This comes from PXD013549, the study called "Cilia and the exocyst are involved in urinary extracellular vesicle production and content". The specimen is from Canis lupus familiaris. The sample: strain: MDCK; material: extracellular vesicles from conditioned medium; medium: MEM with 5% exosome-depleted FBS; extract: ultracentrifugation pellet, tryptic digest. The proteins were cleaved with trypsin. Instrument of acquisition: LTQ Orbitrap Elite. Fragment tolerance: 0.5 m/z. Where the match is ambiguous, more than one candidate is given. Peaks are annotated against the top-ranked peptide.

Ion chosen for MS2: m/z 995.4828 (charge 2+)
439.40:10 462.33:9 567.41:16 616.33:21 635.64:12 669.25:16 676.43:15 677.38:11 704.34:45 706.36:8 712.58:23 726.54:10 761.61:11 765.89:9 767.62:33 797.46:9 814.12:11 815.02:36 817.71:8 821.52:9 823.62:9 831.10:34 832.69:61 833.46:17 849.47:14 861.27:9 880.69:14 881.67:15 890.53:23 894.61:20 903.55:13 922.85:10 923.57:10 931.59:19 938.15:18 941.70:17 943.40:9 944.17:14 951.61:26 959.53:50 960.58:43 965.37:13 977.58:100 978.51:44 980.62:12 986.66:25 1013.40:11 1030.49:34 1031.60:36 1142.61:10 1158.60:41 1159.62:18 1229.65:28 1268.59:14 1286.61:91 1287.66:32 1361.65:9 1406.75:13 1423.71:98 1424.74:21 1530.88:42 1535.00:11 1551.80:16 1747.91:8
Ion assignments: 439.40 b4; 567.41 b5; 616.33 y5; 676.43 a6; 704.34 b6; 712.58 y14++; 761.61 b7; 767.62 y15-H2O++; 832.69 b8 or y16++; 881.67 y17-H2O++; 890.53 y17++; 894.61 b17++; 938.15 y18-H2O++; 959.53 y9; 986.66 parent-H2O++; 1030.49 y10; 1031.60 b10; 1142.61 b12-NH3; 1158.60 y11; 1229.65 y12; 1286.61 y13; 1287.66 y13 iso1; 1423.71 y14; 1424.74 y14 iso1; 1530.88 b15; 1551.80 y15
Proposed sequence: PLDLQHGAQAGANTRPC[+57.0215]PS
Match confidence: firm, 99%
Other candidates: none close
Modified residues: carbamidomethylation on C17; Calculated monoisotopic mass: 1988.9487 Da; Precursor mass error: +1.2 ppm; Share of listed intensity explained: 56%; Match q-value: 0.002; Protein: Basement membrane-specific heparan sulfate proteoglycan core protein (A0A8C0RWF7); Position in protein: 4056-4074; Measured neutral mass: 1988.951 Da; Specificity: one end was not made by the enzyme; Order taken from the database: P1-L2, D3-L4, G11-T14, P16-C17, P18-S19